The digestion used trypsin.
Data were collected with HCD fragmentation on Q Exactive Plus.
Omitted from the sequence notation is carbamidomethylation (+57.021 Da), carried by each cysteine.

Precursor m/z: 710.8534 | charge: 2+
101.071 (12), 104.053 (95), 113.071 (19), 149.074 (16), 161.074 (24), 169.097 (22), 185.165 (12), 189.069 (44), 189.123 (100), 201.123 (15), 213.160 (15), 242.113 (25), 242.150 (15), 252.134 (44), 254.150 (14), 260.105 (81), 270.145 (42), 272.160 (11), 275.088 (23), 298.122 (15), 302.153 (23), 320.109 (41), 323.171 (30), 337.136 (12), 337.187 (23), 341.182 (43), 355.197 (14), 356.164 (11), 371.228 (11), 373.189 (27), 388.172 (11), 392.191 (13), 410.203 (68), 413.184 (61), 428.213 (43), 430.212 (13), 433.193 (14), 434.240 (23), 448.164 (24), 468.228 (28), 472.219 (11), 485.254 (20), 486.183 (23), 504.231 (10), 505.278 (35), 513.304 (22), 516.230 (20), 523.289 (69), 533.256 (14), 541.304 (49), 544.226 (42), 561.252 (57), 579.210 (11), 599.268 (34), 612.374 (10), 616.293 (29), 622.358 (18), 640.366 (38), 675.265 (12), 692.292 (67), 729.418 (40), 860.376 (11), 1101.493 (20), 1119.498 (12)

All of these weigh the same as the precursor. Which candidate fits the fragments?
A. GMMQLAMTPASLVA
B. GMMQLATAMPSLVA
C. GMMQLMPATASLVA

GMMQLMPATASLVA, candidate C.

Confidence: confident
Peak labels: 189.123 y2, 729.418 y8, 189.069 b2, 320.109 b3, 448.164 b4, 561.252 b5, 692.292 b6, 860.376 b8, 1119.498 b11, 371.228 y4-H2O, 544.226 b5-NH3, 675.265 b6-NH3, 1101.493 b11-H2O, 161.074 a2, 533.256 a5, 252.134 internal PAT-H2O, 254.150 internal ASL-H2O, 270.145 internal PAT, 272.160 internal ASL, 341.182 internal PATA, 373.189 internal MQL, 428.213 internal PATAS, 504.231 internal MMQL, 101.071 imm. Q, 104.053 imm. M